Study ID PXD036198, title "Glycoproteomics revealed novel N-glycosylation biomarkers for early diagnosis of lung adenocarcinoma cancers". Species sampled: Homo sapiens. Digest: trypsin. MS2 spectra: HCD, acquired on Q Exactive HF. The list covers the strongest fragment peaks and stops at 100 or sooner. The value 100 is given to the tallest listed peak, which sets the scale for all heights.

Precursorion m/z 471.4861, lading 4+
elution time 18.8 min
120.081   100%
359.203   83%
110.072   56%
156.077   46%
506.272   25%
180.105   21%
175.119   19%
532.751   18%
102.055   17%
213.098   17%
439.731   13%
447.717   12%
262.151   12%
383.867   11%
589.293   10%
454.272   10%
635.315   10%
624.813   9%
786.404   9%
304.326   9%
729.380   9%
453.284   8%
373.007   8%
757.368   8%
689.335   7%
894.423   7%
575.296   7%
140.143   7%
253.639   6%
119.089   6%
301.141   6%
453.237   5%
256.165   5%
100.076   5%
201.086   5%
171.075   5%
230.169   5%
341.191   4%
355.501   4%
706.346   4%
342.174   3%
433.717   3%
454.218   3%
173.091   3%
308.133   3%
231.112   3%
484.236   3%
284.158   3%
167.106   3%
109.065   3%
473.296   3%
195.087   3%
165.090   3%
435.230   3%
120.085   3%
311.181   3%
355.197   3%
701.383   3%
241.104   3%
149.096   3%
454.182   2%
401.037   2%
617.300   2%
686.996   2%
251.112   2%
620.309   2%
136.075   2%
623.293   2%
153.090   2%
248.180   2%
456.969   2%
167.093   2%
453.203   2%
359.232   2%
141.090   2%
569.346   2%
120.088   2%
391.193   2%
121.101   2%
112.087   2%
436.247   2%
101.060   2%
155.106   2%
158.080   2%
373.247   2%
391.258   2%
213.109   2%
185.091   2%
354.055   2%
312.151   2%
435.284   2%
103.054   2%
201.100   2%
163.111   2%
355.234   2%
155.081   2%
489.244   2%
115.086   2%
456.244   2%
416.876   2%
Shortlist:
1. (+229.16)-ESSSHHP(+15.99)GIAEFPSR (75%)
2. anything else (25%)
Precursor neutral mass: 1881.915 Da
Ions assigned: 120.081: imm F; 359.203: y3; 110.072: imm H; 506.272: y4; 180.105: y3^2; 175.119: y1; 532.751: b8^2; 102.055: imm E; 447.717: b6^2; 262.151: y2; 589.293: b9^2; 635.315: y5; 624.813: b10^2; 757.368: b5; 689.335: b11^2; 894.423: b6; 253.639: y4^2; 201.086: int. AE; 171.075: int. P(+15.99)G; 230.169: whole tag; 341.191: y3-H2O; 355.501: b8^3; 706.346: y6; 342.174: y3-NH3; 173.091: int. AE-CO; 308.133: int. HP(+15.99)G; 284.158: int. P(+15.99)GI; 355.197: int. P(+15.99)GIA; 617.300: y5-H2O; 251.112: int. HP(+15.99); 620.309: b4; 112.087: imm R-NH3; 185.091: int. PS; 489.244: y4-NH3; 416.876: b10^3